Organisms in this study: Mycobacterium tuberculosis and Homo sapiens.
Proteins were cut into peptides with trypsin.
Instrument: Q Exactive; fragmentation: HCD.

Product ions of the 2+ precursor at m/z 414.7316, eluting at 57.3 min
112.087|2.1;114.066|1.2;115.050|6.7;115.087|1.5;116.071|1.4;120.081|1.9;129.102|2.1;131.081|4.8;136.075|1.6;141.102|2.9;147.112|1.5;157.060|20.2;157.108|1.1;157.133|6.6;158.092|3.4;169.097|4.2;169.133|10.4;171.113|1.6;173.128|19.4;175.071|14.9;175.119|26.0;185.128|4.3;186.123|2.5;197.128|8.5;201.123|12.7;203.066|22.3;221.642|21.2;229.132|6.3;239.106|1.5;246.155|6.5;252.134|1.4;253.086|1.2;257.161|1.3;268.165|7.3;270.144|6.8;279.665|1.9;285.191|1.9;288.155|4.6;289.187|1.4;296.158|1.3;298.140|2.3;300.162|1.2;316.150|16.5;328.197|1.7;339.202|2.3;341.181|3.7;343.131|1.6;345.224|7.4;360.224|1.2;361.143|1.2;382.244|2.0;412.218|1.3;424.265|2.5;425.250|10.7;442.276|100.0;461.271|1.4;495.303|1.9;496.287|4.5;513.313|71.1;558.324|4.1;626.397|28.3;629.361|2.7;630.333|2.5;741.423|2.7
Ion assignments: [(175.119, "y1+"), (246.155, "y2+"), (345.224, "y3+"), (442.276, "y4+"), (221.642, "y4++"), (513.313, "y5+"), (257.161, "y5++"), (626.397, "y6+"), (741.423, "y7+"), (203.066, "b2+"), (316.150, "b3+"), (157.108, "y1-H2O+"), (158.092, "y1-NH3+"), (229.132, "y2-NH3+"), (328.197, "y3-NH3+"), (424.265, "y4-H2O+"), (425.250, "y4-NH3+"), (496.287, "y5-NH3+"), (298.140, "b3-H2O+"), (175.071, "a2+"), (288.155, "a3+"), (141.102, "int AP-CO"), (157.133, "int IA-CO"), (169.097, "int AP"), (169.133, "int PV-CO"), (171.113, "int VA"), (185.128, "int IA"), (197.128, "int PV"), (268.165, "int APV"), (339.202, "int APVA"), (112.087, "imm R-NH3")]
Best match: SDIAPVAR
Certainty: 99%
Calculated mass: 827.4501 Da | Explained intensity: 77% | Backbone bonds with an ion: 7 of 7 | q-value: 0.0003 | Order taken from the database: none